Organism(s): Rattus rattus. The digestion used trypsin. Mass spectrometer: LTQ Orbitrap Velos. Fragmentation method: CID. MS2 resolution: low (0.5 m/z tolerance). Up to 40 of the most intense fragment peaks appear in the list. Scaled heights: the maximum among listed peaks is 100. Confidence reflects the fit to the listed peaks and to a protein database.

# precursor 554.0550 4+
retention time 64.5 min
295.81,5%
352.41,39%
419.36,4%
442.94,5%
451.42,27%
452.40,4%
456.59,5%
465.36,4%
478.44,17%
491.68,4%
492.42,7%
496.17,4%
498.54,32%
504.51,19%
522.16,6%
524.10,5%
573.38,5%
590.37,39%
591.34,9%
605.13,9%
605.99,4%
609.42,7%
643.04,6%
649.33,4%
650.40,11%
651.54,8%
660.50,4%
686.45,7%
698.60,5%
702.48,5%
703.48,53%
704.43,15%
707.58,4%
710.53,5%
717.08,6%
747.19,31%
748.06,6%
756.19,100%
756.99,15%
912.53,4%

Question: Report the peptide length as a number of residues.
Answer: Residue count: 16.

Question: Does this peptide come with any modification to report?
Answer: Yes: an iTRAQ 8-plex tag on the N-terminus and an iTRAQ 8-plex tag on K16.

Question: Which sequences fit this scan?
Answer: [+304.2054]-NGNLPEFGDAIATASK[+304.2054]
ID confidence: 0.99

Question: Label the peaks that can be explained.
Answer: {"451.42": "y(1)", "609.42": "y(3)", "710.53": "y(4)", "643.04": "y(10) 2+", "707.58": "y(11) 2+", "756.19": "y(12) 2+", "419.36": "b(1)", "590.37": "b(3)", "703.48": "b(4)", "352.41": "b(4) 2+", "660.50": "b(10) 2+", "717.08": "b(11) 2+", "747.19": "y(12)-H2O 2+", "573.38": "b(3)-NH3", "686.45": "b(4)-NH3", "912.53": "b(6)-NH3", "452.40": "y(1) iso1", "591.34": "b(3) iso1", "704.43": "b(4) iso1"}

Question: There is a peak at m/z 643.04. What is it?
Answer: m/z 643.04, ion y(10) 2+, the last 10 residues (FGDAIATASK), charge 2+.

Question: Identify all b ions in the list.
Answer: b1, b3, b4, b10 and b11.